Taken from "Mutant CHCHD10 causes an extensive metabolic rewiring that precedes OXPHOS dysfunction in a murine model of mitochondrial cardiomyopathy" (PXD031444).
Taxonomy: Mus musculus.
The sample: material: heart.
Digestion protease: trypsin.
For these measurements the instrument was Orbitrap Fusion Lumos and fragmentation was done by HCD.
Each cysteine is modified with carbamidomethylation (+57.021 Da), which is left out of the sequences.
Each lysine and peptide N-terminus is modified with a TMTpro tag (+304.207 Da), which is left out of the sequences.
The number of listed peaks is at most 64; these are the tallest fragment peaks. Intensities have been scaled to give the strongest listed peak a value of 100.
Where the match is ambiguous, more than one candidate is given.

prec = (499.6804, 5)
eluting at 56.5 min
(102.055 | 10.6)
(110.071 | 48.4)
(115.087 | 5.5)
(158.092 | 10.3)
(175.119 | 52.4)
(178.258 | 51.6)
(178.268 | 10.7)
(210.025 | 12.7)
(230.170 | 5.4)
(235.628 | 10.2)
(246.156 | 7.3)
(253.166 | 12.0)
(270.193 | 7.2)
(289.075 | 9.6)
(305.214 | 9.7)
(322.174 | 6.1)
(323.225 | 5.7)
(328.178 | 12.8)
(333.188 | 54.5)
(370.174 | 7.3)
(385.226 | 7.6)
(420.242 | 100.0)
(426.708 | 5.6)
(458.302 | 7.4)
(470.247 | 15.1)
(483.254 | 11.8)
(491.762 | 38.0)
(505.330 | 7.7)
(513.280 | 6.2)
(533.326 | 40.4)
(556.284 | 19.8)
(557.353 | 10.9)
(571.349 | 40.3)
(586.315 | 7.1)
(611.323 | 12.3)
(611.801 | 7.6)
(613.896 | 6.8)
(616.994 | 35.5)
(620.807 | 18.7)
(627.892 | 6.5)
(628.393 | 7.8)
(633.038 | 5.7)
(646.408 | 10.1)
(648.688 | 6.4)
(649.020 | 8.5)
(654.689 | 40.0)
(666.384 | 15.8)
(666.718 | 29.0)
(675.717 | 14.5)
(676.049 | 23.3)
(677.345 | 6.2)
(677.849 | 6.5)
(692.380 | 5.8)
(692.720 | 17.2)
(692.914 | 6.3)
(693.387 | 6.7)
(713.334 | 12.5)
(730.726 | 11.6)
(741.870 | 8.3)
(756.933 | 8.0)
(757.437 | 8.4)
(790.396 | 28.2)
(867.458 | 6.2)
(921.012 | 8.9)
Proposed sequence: DILLRPELEELRNEHSAR
Confidence: high, 99%
Calculated mass: 2493.3624 Da
Mass error: +1.3 ppm
Bond coverage: 14 of 17
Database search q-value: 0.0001
Source protein: NADH-cytochrome b5 reductase 3 (Cyb5r3, Q9DCN2)
Protein positions: 215-232
Neutral mass: 2493.366 Da
Labelled peaks: y1 at 175.119, y2 at 246.156, y3 at 333.188, y4 at 470.247, y4++ at 235.628, y6 at 713.334, y8++ at 491.762, y8+++ at 328.178, y9++ at 556.284, y10++ at 620.807, y11++ at 677.345, y12++ at 741.870, y13++ at 790.396, y15+++ at 616.994, y16+++ at 654.689, y17+++ at 692.380, b1 at 420.242, b2 at 533.326, b3 at 646.408, b5++ at 458.302, b7++ at 571.349, b8++ at 627.892, b10++ at 756.933, b14+++ at 675.717, y1-NH3 at 158.092, y7-NH3++ at 426.708, y8-NH3++ at 483.254, y10-H2O++ at 611.801, b3-H2O at 628.393, a2 at 505.330, int. LR at 270.193, int. ELRN at 513.280, E immonium at 102.055, H immonium at 110.071, whole tag at 305.214, b14+++ iso1 at 676.049, y11++ iso1 at 677.849, b10++ iso1 at 757.437